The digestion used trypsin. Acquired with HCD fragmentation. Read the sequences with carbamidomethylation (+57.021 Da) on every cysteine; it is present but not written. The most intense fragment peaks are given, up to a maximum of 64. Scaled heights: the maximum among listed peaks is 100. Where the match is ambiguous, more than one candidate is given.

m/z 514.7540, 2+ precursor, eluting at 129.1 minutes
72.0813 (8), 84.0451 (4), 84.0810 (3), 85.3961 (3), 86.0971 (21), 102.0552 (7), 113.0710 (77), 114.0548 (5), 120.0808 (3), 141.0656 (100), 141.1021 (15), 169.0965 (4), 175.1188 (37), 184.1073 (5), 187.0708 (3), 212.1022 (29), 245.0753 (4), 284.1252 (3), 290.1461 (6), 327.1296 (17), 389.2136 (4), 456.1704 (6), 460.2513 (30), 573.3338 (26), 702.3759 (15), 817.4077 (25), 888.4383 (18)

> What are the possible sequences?
[+43.0058]-PADEIAVDR
P(correct): 99%

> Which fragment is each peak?
72.0813  immonium V
84.0451  immonium E-H2O
86.0971  immonium L/I
102.0552  immonium E
113.0710  a1
141.0656  b1
175.1188  y1
184.1073  a2
187.0708  int AD
212.1022  b2
245.0753  int DE
290.1461  y2
327.1296  b3
389.2136  y3
456.1704  b4
460.2513  y4
573.3338  y5
702.3759  y6
817.4077  y7
888.4383  y8

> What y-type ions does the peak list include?
y1, y2, y3, y4, y5, y6, y7 and y8.

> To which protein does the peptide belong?
Fascin (FSCN1, Q16658), residues 159 to 167.

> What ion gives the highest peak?
It is b1 at m/z 141.0656: the first residue (P), charge 1+.

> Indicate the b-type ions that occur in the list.
b1, b2, b3 and b4.